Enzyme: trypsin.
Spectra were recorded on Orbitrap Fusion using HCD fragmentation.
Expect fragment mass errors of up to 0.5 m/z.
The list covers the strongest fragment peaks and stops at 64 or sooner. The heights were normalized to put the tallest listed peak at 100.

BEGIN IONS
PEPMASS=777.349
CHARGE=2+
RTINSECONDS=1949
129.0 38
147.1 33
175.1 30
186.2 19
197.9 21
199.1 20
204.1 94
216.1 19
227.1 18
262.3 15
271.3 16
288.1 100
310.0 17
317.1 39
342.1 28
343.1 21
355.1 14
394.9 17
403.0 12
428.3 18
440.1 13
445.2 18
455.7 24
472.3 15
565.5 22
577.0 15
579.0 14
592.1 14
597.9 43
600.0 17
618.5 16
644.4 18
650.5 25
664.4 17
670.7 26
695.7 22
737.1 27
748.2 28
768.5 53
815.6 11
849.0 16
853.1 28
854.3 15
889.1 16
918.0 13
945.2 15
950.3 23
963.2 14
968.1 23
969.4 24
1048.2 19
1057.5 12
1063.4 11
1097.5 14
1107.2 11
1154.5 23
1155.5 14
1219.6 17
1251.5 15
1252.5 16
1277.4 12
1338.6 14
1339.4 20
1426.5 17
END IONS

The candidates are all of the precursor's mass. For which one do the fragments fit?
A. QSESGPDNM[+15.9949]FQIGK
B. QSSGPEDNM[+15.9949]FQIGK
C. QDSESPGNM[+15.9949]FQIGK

Chosen: B (QSSGPEDNM[+15.9949]FQIGK).

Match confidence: confident, 99%
Peaks accounted for: 204.1 -> y2 | 768.5 -> parent-H2O++ | 597.9 -> y10++ | 317.1 -> y3 | 129.0 -> y1-H2O | 147.1 -> y1 | 342.1 -> b4-H2O | 950.3 -> y8-H2O | 197.9 -> b2-H2O | 186.2 -> y2-H2O | 216.1 -> b2 | 445.2 -> y4 | 945.2 -> b9-NH3 | 1251.5 -> y11 | 1097.5 -> y9 | 592.1 -> y5 | 1338.6 -> y12 | 440.1 -> b5-NH3